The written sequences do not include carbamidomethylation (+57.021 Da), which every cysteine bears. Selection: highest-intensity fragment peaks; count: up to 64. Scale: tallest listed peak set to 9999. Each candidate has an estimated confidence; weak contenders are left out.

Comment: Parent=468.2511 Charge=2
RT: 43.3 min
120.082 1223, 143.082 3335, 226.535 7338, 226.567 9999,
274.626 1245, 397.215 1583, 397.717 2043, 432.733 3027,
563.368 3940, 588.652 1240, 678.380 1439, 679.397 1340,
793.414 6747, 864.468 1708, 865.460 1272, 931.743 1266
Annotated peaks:
143.082,b2
397.215,y7++
432.733,y8++
Shortlist: {"AAADGYLVR": 0.90}
Mods: none
Precursor error: +0.4 ppm
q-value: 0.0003
Protein match: Peptidase M23 (A4H02_06555, A0A1E3G1T8)

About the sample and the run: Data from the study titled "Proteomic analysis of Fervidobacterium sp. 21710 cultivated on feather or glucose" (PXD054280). Sample conditions: organism: Fervidobacterium sp; strain: DSM 21710; genome: CP126500. Proteins were subjected to digestion with trypsin. MS instrument: Orbitrap Exploris 480.